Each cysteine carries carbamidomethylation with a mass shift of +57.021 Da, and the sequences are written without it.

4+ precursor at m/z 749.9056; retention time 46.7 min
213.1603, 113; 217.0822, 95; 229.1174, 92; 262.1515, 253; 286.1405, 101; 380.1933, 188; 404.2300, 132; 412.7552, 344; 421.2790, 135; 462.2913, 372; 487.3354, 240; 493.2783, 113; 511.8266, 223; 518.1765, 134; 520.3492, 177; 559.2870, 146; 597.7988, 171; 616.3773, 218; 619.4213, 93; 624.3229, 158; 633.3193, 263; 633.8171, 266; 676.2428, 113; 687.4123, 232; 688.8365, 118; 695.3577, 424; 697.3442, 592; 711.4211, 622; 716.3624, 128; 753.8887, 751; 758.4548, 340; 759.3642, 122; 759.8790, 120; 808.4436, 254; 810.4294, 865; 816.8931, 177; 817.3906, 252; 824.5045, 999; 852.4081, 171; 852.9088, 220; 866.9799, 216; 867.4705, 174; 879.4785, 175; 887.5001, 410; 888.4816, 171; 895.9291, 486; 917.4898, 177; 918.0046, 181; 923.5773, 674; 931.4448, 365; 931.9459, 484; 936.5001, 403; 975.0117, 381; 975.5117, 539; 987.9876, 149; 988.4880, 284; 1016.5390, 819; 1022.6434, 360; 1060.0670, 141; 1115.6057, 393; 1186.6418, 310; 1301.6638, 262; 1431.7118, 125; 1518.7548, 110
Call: KQFPPILVVLASADSEDAVEEAAEALRK (confidence 99%)
PTMs: none; Elemental formula: C133H218N34O44; Monoisotopic mass: 2995.5866 Da; Error: +2.2 ppm; Measured neutral mass: 2995.593 Da; Stretches of unproven order: K1-F3, P4-I6, D14-E16, A25-K28
Peak labels: 487.3354: y4 | 616.3773: y5 | 687.4123: y6 | 758.4548: y7 | 887.5001: y8 | 1016.5390: y9 | 1115.6057: y10 | 1186.6418: y11 | 1301.6638: y12 | 816.8931: y15^2 | 852.4081: y16^2 | 895.9291: y17^2 | 931.4448: y18^2 | 987.9876: y19^2 | 404.2300: b3 | 711.4211: b6 | 824.5045: b7 | 412.7552: b7^2 | 923.5773: b8 | 462.2913: b8^2 | 1022.6434: b9 | 511.8266: b9^2 | 213.1603: LV internal | 217.0822: SE internal | 229.1174: VE internal | 286.1405: DAV internal | 421.2790: PPIL internal | 520.3492: PPILV internal | 619.4213: PPILVV internal | 817.3906: y15^2 iso1 | 852.9088: y16^2 iso1 | 931.9459: y18^2 iso1 | 988.4880: y19^2 iso1
Likely also present: EHLLMALAGIDTLLIQASYTQRPAESR, 4+, precursor 750.15. Ions: 262.1515: y2 | 380.1933: b3 | 493.2783: b4 | 559.2870: y5 | 624.3229: b5 | 695.3577: b6 | 808.4436: b7 | 879.4785: b8 | 936.5001: b9

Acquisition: organism=Sus scrofa domesticus. The proteins were cleaved with trypsin. Spectra were acquired by HCD fragmentation; the instrument was Q Exactive HF.